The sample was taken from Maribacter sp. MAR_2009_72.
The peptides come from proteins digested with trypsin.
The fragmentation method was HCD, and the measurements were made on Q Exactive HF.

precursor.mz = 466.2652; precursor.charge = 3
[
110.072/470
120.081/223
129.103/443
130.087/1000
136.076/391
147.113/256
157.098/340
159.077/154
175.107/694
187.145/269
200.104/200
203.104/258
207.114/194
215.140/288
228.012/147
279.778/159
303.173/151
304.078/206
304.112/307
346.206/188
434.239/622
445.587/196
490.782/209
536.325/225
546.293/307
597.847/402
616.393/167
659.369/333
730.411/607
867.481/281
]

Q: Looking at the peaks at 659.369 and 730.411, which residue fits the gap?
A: Gap 71.042: alanine (A), residue mass 71.037.

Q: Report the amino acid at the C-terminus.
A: It is lysine (K).

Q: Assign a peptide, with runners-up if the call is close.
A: TTLTLHAIAEAQK, probability 0.99

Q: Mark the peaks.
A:
147.113: y1
346.206: y3
546.293: y5
659.369: y6
730.411: y7
867.481: y8
434.239: y8^2+
490.782: y9^2+
597.847: y11^2+
203.104: b2
129.103: y1-H2O
130.087: y1-NH3
175.107: a2
187.145: int. TL-CO
200.104: int. AQ
215.140: int. TL
110.072: Imm-H

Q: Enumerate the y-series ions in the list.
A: y1, y3, y5, y6, y7, y8, y9 and y11.

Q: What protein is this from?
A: Protein RecA (recA, A0A1H4LBG6, Maribacter dokdonensis), residues 75 to 87; the same sequence is also encoded elsewhere (other genes: 1).